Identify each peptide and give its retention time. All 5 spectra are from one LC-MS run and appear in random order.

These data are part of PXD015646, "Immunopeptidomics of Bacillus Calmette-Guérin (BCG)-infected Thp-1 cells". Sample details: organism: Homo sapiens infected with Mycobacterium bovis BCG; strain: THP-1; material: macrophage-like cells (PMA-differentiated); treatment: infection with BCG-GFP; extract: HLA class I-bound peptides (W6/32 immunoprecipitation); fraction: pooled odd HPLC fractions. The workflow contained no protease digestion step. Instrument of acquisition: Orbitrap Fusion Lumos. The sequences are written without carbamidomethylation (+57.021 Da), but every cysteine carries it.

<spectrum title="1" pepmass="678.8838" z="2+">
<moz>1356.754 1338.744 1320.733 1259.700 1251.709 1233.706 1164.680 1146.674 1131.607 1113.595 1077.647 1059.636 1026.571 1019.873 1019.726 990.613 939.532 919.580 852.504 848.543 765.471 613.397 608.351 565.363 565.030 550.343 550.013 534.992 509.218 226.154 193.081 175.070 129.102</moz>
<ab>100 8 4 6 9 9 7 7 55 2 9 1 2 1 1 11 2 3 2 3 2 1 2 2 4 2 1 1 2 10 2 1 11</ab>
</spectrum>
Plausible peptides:
  PKPKRAAVAASSSS (99%)
Peak identities:
175.07: y2-H2O+
193.08: y2+
226.15: b2+
509.22: y6+
848.54: b8+
919.58: b9+
990.61: b10+
1059.64: b11-H2O+
1077.65: b11+
1113.60: y12-H2O+
1131.61: y12+
1146.67: b12-H2O+
1164.68: b12+
1233.71: b13-H2O+
1251.71: b13+
1259.70: y13+
1356.75: parent+
Recorded at 21.3 min

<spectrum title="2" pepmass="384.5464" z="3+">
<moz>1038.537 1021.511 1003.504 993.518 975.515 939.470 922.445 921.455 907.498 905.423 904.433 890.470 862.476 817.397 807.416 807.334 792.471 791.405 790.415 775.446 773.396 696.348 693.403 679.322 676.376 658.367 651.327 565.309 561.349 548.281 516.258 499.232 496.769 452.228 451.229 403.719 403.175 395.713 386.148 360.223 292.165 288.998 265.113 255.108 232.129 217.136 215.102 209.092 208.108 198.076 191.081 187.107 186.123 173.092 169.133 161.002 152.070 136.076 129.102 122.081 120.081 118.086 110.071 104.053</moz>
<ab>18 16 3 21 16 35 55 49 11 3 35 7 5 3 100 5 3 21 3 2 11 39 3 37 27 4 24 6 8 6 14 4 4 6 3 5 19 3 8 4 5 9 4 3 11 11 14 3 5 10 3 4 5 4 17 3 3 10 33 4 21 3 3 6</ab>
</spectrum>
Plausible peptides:
  IMDRIYKNV (99%)
Peak identities:
104.05: M immonium
118.09: y1+
136.08: Y immonium
215.10: y2-NH3+
217.14: a2+
232.13: y2+
360.22: y3+
499.23: b4-NH3+
516.26: b4+
775.45: y6-NH3+
792.47: y6+
890.47: y7-NH3+
907.50: y7+
1021.51: y8-NH3+
1038.54: y8+
Recorded at 42.9 min

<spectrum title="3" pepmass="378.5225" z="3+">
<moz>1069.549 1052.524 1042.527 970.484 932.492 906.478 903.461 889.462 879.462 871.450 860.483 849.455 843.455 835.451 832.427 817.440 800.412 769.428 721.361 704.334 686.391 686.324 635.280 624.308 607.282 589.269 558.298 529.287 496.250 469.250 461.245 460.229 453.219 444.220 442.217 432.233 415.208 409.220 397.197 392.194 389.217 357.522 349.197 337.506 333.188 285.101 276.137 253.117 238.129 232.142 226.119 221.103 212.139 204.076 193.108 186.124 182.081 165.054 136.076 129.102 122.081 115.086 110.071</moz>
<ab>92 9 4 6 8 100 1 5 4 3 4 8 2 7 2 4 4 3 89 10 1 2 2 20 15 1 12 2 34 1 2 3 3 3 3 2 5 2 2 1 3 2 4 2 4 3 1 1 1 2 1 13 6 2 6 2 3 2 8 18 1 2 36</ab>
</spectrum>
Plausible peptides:
  HM(ox)KPQSRAY (99%)
Peak identities:
110.07: H immonium
136.08: Y immonium
182.08: y1+
221.10: b2-CH4SO+
253.12: y2+
285.10: b2+
349.20: b3-CH4SO+
392.19: y3-NH3+
409.22: y3+
469.25: PQSR internal
496.25: y4+
607.28: y5-NH3+
624.31: y5+
704.33: y6-NH3+
721.36: y6+
817.44: b7-CH4SO+
832.43: y7-NH3+
849.46: y7+
932.49: y8-CH4SO+
Recorded at 21.4 min

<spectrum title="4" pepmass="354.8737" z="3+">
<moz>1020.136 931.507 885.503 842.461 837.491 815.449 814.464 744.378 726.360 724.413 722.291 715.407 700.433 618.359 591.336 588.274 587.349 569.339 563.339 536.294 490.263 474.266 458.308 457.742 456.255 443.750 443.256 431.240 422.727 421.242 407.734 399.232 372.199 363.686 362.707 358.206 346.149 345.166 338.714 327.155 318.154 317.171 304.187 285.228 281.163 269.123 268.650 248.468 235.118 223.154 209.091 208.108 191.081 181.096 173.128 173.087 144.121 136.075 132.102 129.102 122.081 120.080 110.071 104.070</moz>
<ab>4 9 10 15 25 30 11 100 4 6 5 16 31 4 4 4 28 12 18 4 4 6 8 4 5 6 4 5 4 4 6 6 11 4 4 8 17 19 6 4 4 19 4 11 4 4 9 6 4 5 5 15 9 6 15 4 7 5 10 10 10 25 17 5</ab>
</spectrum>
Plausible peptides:
  QPHLERVAI (99%)
Peak identities:
110.07: H immonium
132.10: y1+
173.09: b3-H2O++
208.11: b2-H2O+
209.09: b2-NH3+
235.12: PH internal
345.17: b3-H2O+
346.15: b3-NH3+
372.20: b6-H2O++
399.23: LER internal
456.26: ERVA internal
457.74: b8-NH3++
458.31: y4+
536.29: HLER internal
569.34: y5-H2O+
587.35: y5+
588.27: b5-NH3+
700.43: y6+
744.38: b6-NH3+
837.49: y7+
842.46: b7-H2O+
931.51: b8+
Recorded at 40.8 min

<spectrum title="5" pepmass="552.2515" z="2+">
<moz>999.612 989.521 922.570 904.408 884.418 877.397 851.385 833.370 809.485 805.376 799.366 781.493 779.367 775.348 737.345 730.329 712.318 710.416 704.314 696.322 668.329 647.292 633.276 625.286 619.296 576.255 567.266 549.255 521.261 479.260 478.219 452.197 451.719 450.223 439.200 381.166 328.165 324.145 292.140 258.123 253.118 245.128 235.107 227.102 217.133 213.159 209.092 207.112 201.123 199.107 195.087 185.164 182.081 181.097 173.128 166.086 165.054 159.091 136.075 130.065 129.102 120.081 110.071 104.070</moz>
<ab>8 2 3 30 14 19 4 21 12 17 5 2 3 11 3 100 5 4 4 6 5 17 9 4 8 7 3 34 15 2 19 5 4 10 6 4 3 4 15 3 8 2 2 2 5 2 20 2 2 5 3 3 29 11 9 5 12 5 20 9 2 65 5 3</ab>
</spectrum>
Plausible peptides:
  EPFPGHWAY (99%)
Peak identities:
110.07: H immonium
120.08: F immonium
136.08: Y immonium
159.09: W immonium
182.08: y1+
195.09: GH internal
199.11: a2+
209.09: b2-H2O+
217.13: PF-CO internal
227.10: b2+
235.11: y2-H2O+
245.13: PF internal
253.12: y2+
258.12: WA internal
292.14: PGH internal
324.15: HW internal
381.17: GHW internal
439.20: y3+
478.22: PGHW internal
549.26: PGHWA internal
576.26: y4+
633.28: y5+
647.29: b6-H2O+
730.33: y6+
833.37: b7-H2O+
851.39: b7+
877.40: y7+
904.41: b8-H2O+
Recorded at 65.6 min